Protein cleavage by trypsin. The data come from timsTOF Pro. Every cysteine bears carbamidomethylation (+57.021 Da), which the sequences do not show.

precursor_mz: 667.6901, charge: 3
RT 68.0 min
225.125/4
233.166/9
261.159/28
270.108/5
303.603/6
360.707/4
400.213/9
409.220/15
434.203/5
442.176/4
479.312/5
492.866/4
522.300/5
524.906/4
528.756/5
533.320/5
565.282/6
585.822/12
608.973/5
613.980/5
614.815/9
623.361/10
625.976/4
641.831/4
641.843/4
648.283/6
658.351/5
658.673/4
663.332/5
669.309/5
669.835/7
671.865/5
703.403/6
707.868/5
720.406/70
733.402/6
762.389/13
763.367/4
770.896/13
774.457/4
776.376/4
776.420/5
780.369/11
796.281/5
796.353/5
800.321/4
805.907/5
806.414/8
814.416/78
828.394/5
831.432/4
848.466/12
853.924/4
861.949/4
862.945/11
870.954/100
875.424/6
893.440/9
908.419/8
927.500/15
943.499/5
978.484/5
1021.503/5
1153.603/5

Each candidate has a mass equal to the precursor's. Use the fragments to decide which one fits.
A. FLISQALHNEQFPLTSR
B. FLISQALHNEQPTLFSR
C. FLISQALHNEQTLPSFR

Candidate B, FLISQALHNEQPTLFSR. The b and y ions that match come to 10 for A, 13 for B and 11 for C.

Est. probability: 99%
Matched peaks: {"233.17": "a2", "261.16": "b2", "360.71": "y6++", "409.22": "y3", "522.30": "y4", "614.82": "y10++", "623.36": "y5", "720.41": "y6", "762.39": "y13-NH3++", "770.90": "y13++", "805.91": "y14-NH3++", "806.41": "y14-NH3++ M+1", "814.42": "y14++", "831.43": "y7-NH3", "848.47": "y7", "861.95": "b15-NH3++", "870.95": "y15++", "927.50": "y16++", "1153.60": "b10"}